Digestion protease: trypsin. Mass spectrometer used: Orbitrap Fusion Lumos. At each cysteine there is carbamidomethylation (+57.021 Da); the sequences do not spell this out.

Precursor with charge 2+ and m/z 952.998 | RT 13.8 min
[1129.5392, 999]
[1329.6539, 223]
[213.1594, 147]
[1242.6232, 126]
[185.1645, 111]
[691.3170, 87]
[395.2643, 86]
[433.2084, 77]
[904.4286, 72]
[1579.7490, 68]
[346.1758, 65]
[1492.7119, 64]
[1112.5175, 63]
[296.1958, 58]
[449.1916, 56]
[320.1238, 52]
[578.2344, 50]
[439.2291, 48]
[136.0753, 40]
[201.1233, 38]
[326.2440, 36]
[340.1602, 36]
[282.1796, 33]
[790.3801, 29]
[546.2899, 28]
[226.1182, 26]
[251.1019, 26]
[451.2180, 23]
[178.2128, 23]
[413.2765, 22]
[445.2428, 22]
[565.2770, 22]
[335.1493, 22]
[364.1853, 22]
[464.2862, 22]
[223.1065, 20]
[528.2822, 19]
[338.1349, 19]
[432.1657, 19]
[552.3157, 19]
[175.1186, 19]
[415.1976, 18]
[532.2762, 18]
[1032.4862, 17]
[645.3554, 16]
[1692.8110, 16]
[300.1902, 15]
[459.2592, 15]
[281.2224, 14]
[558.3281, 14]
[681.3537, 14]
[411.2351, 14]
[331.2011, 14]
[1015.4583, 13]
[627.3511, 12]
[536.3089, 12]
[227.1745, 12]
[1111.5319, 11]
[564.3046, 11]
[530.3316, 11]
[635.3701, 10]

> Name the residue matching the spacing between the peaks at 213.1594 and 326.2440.
The observed gap, 113.0846, agrees with the residue mass of leucine or isoleucine (L/I), 113.0841.

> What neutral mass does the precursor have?
Neutral mass = 2 × (m/z − 1.00728) = 1903.981 Da.

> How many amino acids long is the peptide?
16 residues long.

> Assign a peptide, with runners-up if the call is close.
LVLSYSLPQNVLENCR [99%]

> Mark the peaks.
Y immonium	136.0753
y1	175.1186
a2	185.1645
int. LS	201.1233
b2	213.1594
int. SY-CO	223.1065
int. PQ	226.1182
int. SY	251.1019
int. VLS-H2O	282.1796
int. VLS	300.1902
int. SYS-H2O	320.1238
b3	326.2440
y2	335.1493
int. SYS	338.1349
int. PQN	340.1602
int. LSY-H2O	346.1758
int. LSY	364.1853
b4-H2O	395.2643
b4	413.2765
y3-NH3	432.1657
int. PQNV	439.2291
y3	449.1916
int. LSYS	451.2180
int. PQNVL	552.3157
b5-H2O	558.3281
y9^2	565.2770
y4	578.2344
b6-H2O	645.3554
int. PQNVLE	681.3537
y5	691.3170
y6	790.3801
y7	904.4286
y8-NH3	1015.4583
y8	1032.4862
y9-H2O	1111.5319
y9-NH3	1112.5175
y9	1129.5392
y10	1242.6232
y11	1329.6539
y12	1492.7119
y13	1579.7490

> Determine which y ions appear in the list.
y1, y2, y3, y4, y5, y6, y7, y8, y9, y10, y11, y12 and y13.

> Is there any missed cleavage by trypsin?
None.

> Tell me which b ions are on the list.
b2, b3 and b4.

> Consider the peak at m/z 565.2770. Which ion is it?
The peak at m/z 565.2770 is assigned to y9^2, which represents the last 9 residues (PQNVLENCR), charge 2+.